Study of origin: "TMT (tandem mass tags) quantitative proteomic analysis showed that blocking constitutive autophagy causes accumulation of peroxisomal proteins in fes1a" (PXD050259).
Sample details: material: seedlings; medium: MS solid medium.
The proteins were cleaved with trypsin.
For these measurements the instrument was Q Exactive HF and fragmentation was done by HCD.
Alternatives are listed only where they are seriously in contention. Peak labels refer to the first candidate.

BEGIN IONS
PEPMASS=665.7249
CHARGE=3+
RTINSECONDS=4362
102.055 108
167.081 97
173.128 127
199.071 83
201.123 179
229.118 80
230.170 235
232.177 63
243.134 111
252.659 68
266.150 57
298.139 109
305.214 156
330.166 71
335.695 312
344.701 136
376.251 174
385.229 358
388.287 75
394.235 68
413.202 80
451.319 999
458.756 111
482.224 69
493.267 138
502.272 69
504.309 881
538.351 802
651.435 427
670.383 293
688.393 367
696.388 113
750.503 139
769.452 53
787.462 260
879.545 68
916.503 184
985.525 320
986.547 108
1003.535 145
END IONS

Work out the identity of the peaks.
451.319	y1
538.351	y2
651.435	y3
750.503	y4
879.545	y5
376.251	b1
504.309	b2
688.393	b4
787.462	b5
916.503	b6
1003.535	b7
670.383	b4-18
769.452	b5-18
985.525	b7-18
173.128	int(SL-28)
201.123	int(SL)
229.118	int(VE)
243.134	int(LE)
330.166	int(ESL)
413.202	int(PSVE)
102.055	immonium E
305.214	intact tag

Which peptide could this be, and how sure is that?
(tmtpro)-AQPSVESLEVLSK(tmtpro), 99%

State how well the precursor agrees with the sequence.
The computed m/z is 665.7254; the error is therefore -0.8 ppm.

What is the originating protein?
Monodehydroascorbate reductase 2 (MDAR2, Q93WJ8), residues 414 to 426 (other genes whose proteins hold it: 2).